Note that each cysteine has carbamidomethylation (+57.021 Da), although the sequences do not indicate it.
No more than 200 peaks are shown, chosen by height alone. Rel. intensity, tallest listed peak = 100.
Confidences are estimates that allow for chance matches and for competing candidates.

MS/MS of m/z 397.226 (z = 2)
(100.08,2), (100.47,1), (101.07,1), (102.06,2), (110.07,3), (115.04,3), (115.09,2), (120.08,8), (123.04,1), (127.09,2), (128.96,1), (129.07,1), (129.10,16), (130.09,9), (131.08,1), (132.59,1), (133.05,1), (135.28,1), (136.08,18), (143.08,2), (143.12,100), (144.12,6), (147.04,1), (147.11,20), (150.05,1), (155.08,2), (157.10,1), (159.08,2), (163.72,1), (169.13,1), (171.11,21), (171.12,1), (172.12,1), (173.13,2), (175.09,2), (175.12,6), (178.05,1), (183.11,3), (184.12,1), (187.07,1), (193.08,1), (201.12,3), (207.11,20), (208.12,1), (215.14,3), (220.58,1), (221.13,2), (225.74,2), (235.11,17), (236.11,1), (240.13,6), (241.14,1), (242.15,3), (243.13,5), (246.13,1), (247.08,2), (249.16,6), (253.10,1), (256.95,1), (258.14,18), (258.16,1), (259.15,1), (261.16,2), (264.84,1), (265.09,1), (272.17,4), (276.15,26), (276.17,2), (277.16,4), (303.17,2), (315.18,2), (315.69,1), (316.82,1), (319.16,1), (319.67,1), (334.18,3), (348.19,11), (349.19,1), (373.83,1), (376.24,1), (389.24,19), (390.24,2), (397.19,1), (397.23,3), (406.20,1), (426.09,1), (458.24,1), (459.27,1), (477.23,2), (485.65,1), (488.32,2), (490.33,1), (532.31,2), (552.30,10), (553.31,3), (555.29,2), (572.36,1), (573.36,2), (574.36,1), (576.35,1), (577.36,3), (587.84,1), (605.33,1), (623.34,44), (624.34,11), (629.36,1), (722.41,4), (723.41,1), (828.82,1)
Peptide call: AVAYIEK
Est. probability: 99%
Chemical formula: C37H60N8O11 | Calculated mass: 792.4382 Da | Backbone bonds with an ion: 6 of 6 | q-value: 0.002 | Observed mass: 792.437 Da
Identified fragments:
143.12 → a2
623.34 → y5
276.15 → y2
171.11 → b2
207.11 → internal AY-CO
147.11 → y1
389.24 → y3
136.08 → Y immonium
258.14 → y2-H2O
235.11 → internal AY
129.10 → y1-H2O
624.34 → y5 M+1
348.19 → internal AYI
552.30 → y4
130.09 → y1-NH3
144.12 → a2 M+1
249.16 → internal YI-CO
243.13 → internal IE
722.41 → y6
277.16 → internal YI
553.31 → y4 M+1
242.15 → b3
215.14 → internal IE-CO
334.18 → internal VAY
477.23 → internal AYIE
102.06 → E immonium
303.17 → y5-H2O²⁺
390.24 → y3 M+1
406.20 → internal YIE
723.41 → y6 M+1
172.12 → b2 M+1
236.11 → internal AY M+1
349.19 → internal AYI M+1
208.12 → internal AY-CO M+1
605.33 → y5-H2O
259.15 → y2-H2O M+1

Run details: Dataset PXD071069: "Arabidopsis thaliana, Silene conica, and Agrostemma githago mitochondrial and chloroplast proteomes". Recorded for this sample: organism: Arabidopsis thaliana; strain: Col-0; material: purified chloroplasts from rosette leaves; time: about 9 weeks after sowing; medium: potting mix, short day (10 h light); extract: PreOmics iST lysis, S-trap tryptic digest. Digestion protease: trypsin. The instrument was Q Exactive HF, and the fragmentation method was HCD.